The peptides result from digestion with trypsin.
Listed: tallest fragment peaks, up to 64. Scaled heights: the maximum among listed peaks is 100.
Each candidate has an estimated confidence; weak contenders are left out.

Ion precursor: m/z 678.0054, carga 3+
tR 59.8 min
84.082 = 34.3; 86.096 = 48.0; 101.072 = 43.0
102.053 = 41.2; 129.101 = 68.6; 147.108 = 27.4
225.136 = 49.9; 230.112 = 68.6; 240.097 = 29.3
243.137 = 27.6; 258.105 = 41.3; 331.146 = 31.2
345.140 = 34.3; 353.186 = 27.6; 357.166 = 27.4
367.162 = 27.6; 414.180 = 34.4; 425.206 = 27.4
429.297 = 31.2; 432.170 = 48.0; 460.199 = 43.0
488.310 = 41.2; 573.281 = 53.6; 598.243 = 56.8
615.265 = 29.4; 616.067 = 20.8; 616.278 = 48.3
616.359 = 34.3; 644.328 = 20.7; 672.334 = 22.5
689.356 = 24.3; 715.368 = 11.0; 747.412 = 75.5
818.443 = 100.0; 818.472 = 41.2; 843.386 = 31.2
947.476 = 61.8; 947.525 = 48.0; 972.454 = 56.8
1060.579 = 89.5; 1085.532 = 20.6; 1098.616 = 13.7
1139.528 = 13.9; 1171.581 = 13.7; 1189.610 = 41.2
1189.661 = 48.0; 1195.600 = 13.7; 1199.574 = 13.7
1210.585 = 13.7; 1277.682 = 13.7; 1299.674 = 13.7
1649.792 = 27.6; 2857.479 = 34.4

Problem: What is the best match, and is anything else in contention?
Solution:
1) TQDSPSVQELEAMQELVK (0.99)

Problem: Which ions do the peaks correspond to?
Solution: 86.096 (imm. L/I); 101.072 (imm. Q); 129.101 (y1-H2O); 230.112 (b2); 345.140 (b3); 432.170 (b4); 488.310 (y4); 598.243 (b6-H2O); 616.359 (y5); 672.334 (p-NH3(3+)); 747.412 (y6); 818.443 (y7); 843.386 (b8); 947.476 (y8); 1060.579 (y9); 1085.532 (b10); 1171.581 (y10-H2O); 1189.610 (y10); 1299.674 (y11-H2O)